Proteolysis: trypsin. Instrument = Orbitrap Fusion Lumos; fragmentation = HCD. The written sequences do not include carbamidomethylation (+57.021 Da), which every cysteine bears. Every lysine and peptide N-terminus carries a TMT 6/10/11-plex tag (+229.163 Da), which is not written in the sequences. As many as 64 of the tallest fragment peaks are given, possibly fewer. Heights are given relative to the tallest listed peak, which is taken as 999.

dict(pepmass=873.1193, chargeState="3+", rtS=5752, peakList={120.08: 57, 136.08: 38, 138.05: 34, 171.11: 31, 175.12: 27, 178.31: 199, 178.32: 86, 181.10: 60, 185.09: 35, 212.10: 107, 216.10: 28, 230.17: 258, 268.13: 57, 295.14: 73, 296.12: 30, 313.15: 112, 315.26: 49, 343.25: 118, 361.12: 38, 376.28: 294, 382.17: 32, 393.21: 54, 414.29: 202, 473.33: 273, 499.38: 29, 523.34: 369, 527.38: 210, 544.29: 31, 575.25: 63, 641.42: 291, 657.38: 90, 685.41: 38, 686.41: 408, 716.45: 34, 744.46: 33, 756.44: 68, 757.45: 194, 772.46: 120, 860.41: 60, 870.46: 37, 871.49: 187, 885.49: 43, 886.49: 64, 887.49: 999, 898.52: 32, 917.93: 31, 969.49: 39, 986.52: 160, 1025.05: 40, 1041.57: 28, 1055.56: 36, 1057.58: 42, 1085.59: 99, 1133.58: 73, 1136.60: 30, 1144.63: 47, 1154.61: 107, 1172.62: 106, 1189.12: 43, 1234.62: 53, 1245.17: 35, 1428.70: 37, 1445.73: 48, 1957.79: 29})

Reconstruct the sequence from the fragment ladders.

The precursor at m/z 873.1193 with charge 3+ has a neutral mass of 2616.336 Da.

Beginning at water plus a proton (19.018), read the y ions from the C-terminus:
y1 376.28: +357.26 = K(+229.16)
y2 523.34: +147.06 = F
y3 686.41: +163.07 = Y
y4 757.45: +71.04 = A
y5 871.49: +114.04 = N
y6 986.52: +115.03 = D
y7 1133.58: +147.06 = F
y8 1234.62: +101.04 = T
y10 1445.73: +211.11 = tentatively N + P, order unknown
MH+ - last y ion: 1171.61 = a gap that this step does not resolve

b ladder as read from the N-terminus, with a proton (1.007) as the base:
b1 343.25: +342.24 = L/I with the terminal +229.16
b2 414.29: +71.04 = A
b3 527.38: +113.09 = L/I
b4 641.42: +114.04 = N
b5 772.46: +131.04 = M
b6 887.49: +115.03 = D
b8 1085.59: +198.10 = tentatively P + T, order unknown
b9 1172.62: +87.03 = S

Combined: LALNMD[198.10 Da]S[211.11 Da]TFDNAYFK. These steps give only the mass of each gap. L is written for L/I.

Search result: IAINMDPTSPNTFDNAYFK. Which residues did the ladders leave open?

Gap 198.10 -> PT (198.100)
Gap 211.11 -> PN (211.096)
The peptide's calculated mass is 2616.330 Da.

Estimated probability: 99%
Fragment matches: 120.08 [Imm-F], 136.08 [Imm-Y], 185.09 [SP internal], 212.10 [PN internal], 216.10 [NT internal], 230.17 [cleaved tag], 295.14 [PNT-H2O internal], 313.15 [PNT internal], 315.26 [a1], 343.25 [b1], 361.12 [NMD internal], 376.28 [y1], 414.29 [b2], 499.38 [a3], 523.34 [y2], 527.38 [b3], 575.25 [PNTFD internal], 641.42 [b4], 686.41 [y3], 744.46 [a5], 757.45 [y4], 772.46 [b5], 870.46 [b6-NH3], 871.49 [y5], 887.49 [b6], 969.49 [y6-NH3], 986.52 [y6], 1085.59 [b8], 1133.58 [y7], 1144.63 [a9], 1154.61 [b9-H2O], 1172.62 [b9], 1234.62 [y8], 1428.70 [y10-NH3], 1445.73 [y10]